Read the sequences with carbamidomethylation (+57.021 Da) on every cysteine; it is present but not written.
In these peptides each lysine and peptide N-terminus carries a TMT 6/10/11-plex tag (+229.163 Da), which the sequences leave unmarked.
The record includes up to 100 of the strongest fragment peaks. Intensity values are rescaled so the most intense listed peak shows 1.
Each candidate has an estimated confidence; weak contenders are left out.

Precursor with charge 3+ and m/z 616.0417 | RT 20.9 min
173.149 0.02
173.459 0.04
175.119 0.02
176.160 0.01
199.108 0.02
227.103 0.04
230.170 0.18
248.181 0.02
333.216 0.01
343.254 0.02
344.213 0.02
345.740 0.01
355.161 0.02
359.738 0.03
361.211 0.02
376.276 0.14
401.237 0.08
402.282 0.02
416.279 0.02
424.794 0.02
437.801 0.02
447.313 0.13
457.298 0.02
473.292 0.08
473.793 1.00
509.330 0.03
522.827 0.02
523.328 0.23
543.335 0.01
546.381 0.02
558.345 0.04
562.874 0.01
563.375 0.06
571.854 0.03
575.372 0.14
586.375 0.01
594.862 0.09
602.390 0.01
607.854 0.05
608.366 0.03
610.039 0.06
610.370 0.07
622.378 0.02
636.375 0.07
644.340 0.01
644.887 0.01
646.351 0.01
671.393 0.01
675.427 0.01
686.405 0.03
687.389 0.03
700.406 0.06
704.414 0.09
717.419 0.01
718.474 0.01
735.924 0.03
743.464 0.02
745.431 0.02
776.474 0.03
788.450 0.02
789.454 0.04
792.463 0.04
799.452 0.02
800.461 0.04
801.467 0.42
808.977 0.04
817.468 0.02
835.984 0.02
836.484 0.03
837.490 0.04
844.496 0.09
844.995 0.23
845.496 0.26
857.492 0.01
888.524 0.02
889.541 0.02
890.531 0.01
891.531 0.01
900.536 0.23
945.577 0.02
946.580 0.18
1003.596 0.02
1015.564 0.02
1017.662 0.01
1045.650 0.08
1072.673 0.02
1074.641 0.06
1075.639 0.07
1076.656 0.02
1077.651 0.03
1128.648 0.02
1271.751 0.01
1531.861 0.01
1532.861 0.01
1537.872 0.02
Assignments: internal PE-CO (199.108), internal PE (227.103), intact tag (230.170), a1 (333.216), internal PEQ (355.161), b2 2+ (359.738), b1 (361.211), y1 (376.276), y5 2+ (401.237), b3 2+ (416.279), y2 (447.313), b4 2+ (473.793), b5 2+ (523.328), y3-NH3 (558.345), b6 2+ (571.854), y3 (575.372), internal KLD (586.375), p-H2O 3+ (610.039), p-NH3 3+ (610.370), b7 2+ (636.375), y4-H2O (686.405), y4-NH3 (687.389), b8 2+ (700.406), y4 (704.414), b2 (718.474), b9 2+ (735.924), y5 (801.467), y6 (900.536), b4 (946.580), y7 (1015.564), b5 (1045.650), y8 (1128.648), b7 (1271.751)
Likeliest peptide: MKLDVPEQAK
Estimated probability: 0.99
Modifications: only the fixed ones
Monoisotopic mass: 1845.1002 Da
Share of listed intensity explained: 64%
Cleavages seen: 9 of 9
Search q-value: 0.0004
From protein: Dynein axonemal heavy chain 8 (DNAH8, Q96JB1)
Residues: 618-627
Protein's organism: Homo sapiens
Measured neutral mass: 1845.103 Da

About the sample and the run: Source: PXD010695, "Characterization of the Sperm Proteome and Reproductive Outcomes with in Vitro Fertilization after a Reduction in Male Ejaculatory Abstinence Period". The sample under study is from Homo sapiens. Experimental condition: material: sperm from semen; clinical group: normal. Cleaved with trypsin. Fragmentation was carried out by HCD, with Orbitrap Fusion as the instrument.